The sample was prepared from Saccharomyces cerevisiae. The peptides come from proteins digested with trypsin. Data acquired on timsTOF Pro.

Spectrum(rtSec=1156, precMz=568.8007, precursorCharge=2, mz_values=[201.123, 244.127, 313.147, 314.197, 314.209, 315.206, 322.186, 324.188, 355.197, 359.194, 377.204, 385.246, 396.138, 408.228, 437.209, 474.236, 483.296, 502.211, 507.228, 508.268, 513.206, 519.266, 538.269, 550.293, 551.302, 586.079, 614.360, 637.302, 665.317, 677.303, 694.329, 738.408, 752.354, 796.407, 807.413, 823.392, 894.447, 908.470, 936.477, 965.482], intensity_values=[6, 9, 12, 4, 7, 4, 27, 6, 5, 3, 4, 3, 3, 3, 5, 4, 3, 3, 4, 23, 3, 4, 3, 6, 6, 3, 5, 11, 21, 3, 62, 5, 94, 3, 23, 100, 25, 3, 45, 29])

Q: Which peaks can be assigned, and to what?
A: 201.123: b2, 314.209: b3, 322.186: y2, 385.246: b4, 437.209: y3, 550.293: y4, 665.317: y5, 752.354: y6, 823.392: y7, 936.477: y8

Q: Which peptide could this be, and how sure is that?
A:
  SLLASDLDFR 99%

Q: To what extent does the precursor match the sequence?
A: The calculated m/z equals 568.8009; accordingly, the error equals -0.4 ppm.

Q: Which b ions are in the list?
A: b2, b3 and b4.

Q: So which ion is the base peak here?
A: m/z 823.392 is y7: the last 7 residues (ASDLDFR), charge 1+.

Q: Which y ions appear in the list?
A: y2, y3, y4, y5, y6, y7 and y8.